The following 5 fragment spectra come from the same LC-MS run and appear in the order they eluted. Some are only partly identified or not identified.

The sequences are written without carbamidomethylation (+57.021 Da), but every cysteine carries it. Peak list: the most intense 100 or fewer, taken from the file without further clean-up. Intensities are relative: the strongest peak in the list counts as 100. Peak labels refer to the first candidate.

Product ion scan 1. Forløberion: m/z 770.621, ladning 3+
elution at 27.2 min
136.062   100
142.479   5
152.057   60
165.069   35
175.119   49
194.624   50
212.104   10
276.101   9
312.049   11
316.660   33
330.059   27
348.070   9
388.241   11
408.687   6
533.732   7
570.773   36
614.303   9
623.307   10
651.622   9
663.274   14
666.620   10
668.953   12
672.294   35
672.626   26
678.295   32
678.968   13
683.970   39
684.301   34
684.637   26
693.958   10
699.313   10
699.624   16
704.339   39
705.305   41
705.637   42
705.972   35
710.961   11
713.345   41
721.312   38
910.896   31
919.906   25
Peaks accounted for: 175.119 is y(1); 194.624 is y(3)^2; 212.104 is b(2)-CH4SO; 276.101 is b(2); 316.660 is y(5)^2; 388.241 is y(3); 408.687 is y(7)-H3PO4^2; 570.773 is y(10)-H3PO4^2; 614.303 is y(5)-H2O; 713.345 is y(12)-H3PO4^2
Peptide candidates:
* M(+15.99)QNS(+79.97)DDERPQVS(+79.97)DEDGRR (prob. 90%)

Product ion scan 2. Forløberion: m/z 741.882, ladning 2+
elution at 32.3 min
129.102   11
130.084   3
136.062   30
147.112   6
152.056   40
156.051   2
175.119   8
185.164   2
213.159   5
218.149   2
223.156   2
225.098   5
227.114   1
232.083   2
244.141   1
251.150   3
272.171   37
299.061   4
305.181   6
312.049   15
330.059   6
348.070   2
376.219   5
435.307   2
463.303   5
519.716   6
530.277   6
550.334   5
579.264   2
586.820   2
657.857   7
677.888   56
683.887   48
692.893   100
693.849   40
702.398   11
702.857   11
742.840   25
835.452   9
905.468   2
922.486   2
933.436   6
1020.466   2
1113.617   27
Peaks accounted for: 175.119 is y(1); 185.164 is a(2); 213.159 is b(2); 223.156 is internal LH-CO; 225.098 is internal HS; 251.150 is internal LH; 272.171 is y(2); 435.307 is a(4); 463.303 is b(4); 530.277 is y(10)-H3PO4^2; 550.334 is b(5); 579.264 is y(10)^2; 586.820 is y(11)-H3PO4^2; 692.893 is precursor-H3PO4^2; 835.452 is y(8)-H3PO4; 922.486 is y(9)-H3PO4; 933.436 is y(8); 1020.466 is y(9); 1113.617 is b(11)-H3PO4
Peptide candidates:
* VLLHSPGRPSS(+79.97)PR (prob. 95%)

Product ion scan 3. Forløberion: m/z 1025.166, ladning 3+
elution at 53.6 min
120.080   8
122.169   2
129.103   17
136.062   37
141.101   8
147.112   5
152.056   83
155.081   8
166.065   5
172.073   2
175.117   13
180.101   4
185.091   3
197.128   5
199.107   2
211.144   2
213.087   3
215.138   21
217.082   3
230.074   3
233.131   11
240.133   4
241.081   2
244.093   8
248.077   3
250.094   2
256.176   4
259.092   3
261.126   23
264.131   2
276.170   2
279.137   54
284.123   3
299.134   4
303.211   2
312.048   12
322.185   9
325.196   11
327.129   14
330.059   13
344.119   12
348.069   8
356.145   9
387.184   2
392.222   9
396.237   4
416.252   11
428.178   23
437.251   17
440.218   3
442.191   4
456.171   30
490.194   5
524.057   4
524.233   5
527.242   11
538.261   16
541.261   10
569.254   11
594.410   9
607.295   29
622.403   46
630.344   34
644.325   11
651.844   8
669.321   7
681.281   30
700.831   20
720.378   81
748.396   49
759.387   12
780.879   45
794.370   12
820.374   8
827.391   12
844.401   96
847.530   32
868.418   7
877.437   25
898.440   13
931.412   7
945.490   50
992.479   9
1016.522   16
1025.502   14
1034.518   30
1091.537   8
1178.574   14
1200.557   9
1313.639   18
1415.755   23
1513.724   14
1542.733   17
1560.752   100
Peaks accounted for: 120.080 is b(2)-NH3^2; 129.103 is y(1)-H2O; 147.112 is y(1); 256.176 is b(2); 284.123 is internal APD; 299.134 is internal PSN; 325.196 is b(3)-H3PO4; 327.129 is internal PDN; 356.145 is internal EPE; 387.184 is internal EEK; 396.237 is b(4)-H3PO4; 428.178 is internal PSNE; 456.171 is internal PDNE; 527.242 is internal PSNEV; 569.254 is internal PDNEL; 607.295 is b(5); 622.403 is b(6)-H3PO4; 630.344 is y(5); 651.844 is b(13)-H3PO4^2; 700.831 is b(13)^2; 720.378 is b(6); 759.387 is y(6); 780.879 is y(13)^2; 945.490 is b(9); 1034.518 is y(8); 1415.755 is b(14)-H3PO4; 1513.724 is b(14); 1542.733 is y(13)-H2O; 1560.752 is y(13)
Peptide candidates:
* RVS(+79.97)AILPGAPDNELPSNEVFQEPEEKK (prob. 90%)

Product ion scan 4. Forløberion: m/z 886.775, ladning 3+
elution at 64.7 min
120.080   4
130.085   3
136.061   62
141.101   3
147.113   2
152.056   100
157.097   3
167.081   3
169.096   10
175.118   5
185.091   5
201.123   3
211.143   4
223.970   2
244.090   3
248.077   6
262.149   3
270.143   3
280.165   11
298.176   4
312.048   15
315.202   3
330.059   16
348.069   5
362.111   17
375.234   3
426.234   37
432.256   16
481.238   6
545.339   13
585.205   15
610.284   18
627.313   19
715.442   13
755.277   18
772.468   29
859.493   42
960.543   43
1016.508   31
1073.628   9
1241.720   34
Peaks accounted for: 141.101 is internal PA-CO; 157.097 is internal SP-CO; 167.081 is internal SP-H2O; 169.096 is internal PA; 175.118 is y(1); 185.091 is internal SP; 201.123 is internal SL; 262.149 is y(2); 280.165 is internal PSL-H2O; 298.176 is internal PSL; 375.234 is y(3); 426.234 is internal PSLQ; 432.256 is y(4); 481.238 is b(5)-H2O; 545.339 is y(5); 610.284 is b(6)-NH3; 627.313 is b(6); 715.442 is y(7); 772.468 is y(8); 859.493 is y(9); 960.543 is y(10); 1016.508 is y(21)^2; 1073.628 is y(11); 1241.720 is y(13)
Peptide candidates:
* NSPSLQPPSPGSST(+79.97)PALTSGGILGLSR (prob. 35%)
* NSPSLQPPS(+79.97)PGSSTPALTSGGILGLSR (prob. 30%)
* NSPSLQPPSPGSS(+79.97)TPALTSGGILGLSR (prob. 15%)
* NSPSLQPPSPGS(+79.97)STPALTSGGILGLSR (prob. 10%)
The site of the modification is ambiguous.

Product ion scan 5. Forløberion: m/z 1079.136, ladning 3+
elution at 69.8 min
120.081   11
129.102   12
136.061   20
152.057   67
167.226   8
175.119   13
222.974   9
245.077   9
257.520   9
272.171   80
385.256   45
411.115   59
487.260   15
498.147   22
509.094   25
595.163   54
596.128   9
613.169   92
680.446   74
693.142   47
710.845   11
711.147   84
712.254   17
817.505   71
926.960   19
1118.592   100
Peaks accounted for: 120.081 is immonium F; 175.119 is y(1); 245.077 is internal ED; 272.171 is y(2); 385.256 is y(3); 509.094 is b(4)-NH3; 596.128 is b(5)-NH3; 680.446 is y(6); 711.147 is b(6)-NH3; 817.505 is y(7); 1118.592 is y(10)
Peptide candidates:
* QDS(+79.97)DSDVVDVEDTEQDFIGEDHPVVIPR (prob. 45%)
* QDSDS(+79.97)DVVDVEDTEQDFIGEDHPVVIPR (prob. 10%)
* other (prob. 45%)
The site of the modification is ambiguous.

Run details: Taxonomy: Mus musculus. Experimental condition: strain: MMTV-PyMT tumour-derived cancer cells; material: cultured tumour epithelial cells; time: 2 days; extract: phosphopeptides (TiO2 enrichment). The proteins had been digested by trypsin. Data acquired on Q Exactive.